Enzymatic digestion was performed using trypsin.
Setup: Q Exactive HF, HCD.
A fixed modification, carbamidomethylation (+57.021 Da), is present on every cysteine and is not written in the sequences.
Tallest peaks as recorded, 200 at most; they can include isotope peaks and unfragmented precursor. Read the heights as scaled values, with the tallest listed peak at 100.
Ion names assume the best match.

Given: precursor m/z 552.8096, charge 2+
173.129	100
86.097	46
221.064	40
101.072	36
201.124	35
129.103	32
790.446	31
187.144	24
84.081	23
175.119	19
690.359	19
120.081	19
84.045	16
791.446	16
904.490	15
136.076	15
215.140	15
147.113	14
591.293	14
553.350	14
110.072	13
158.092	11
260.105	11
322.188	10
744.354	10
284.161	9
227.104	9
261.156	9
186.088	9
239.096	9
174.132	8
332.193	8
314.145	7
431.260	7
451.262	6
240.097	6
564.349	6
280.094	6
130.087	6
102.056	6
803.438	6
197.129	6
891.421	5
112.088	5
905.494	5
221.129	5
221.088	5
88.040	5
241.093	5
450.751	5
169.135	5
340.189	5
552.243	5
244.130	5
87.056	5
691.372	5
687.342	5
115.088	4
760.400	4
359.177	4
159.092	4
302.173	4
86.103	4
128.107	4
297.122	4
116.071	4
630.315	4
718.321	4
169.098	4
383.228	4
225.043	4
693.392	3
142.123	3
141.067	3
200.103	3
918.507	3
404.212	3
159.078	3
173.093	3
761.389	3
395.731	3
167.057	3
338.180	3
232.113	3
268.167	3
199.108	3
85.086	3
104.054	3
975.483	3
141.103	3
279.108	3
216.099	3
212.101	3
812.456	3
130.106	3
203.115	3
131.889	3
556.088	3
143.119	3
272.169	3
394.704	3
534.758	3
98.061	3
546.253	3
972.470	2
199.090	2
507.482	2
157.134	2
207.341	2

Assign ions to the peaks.
imm. K-NH3 = 84.081 | imm. K-NH3 13C = 85.086 | imm. L/I = 86.097 | imm. N = 87.056 | y1-H2O = 129.103 | y1-NH3 = 130.087 | y1-H2O 13C = 130.106 | y1 = 147.113 | a2 = 173.129 | a2 13C = 174.132 | b2 = 201.124 | y2-NH3 = 244.130 | y2 = 261.156 | b3-H2O = 284.161 | b3 = 302.173 | y3 = 332.193 | int VCV = 359.177 | y4 = 431.260 | y5 = 591.293 | y6 = 690.359 | y7 = 803.438 | y8 = 904.490 | y8 13C = 905.494

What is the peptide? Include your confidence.
* TVTIVCVANK: near certain

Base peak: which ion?
That's a2 at m/z 173.129, in other words the first 2 residues (TV), charge 1+, minus CO.